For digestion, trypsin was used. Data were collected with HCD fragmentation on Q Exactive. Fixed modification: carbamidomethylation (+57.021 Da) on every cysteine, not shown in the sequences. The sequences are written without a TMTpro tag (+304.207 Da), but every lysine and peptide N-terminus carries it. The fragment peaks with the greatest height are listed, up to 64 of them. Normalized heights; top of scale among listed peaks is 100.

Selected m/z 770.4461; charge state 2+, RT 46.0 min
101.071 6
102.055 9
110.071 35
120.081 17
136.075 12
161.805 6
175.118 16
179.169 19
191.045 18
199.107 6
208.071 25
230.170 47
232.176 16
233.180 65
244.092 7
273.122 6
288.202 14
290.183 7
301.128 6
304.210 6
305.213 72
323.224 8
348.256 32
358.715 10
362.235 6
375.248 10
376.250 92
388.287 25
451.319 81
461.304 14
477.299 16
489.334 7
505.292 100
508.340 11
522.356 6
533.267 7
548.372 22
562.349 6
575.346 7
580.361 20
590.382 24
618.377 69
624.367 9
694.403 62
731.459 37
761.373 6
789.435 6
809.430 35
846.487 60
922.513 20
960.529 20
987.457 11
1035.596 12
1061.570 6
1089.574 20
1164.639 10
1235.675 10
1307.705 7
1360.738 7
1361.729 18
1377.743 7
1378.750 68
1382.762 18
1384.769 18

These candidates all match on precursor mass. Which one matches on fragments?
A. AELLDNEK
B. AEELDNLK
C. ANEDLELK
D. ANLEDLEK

AELLDNEK, candidate A.

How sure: very strong, 99%
Ion assignments: 102.055 [Imm-E], 244.092 [internal NE], 305.213 [intact tag], 348.256 [a1], 376.250 [b1], 451.319 [y1], 477.299 [a2], 505.292 [b2], 562.349 [y2-H2O], 580.361 [y2], 590.382 [a3], 618.377 [b3], 694.403 [y3], 731.459 [b4], 809.430 [y4], 846.487 [b5], 922.513 [y5], 960.529 [b6], 1035.596 [y6], 1061.570 [a7], 1089.574 [b7], 1164.639 [y7]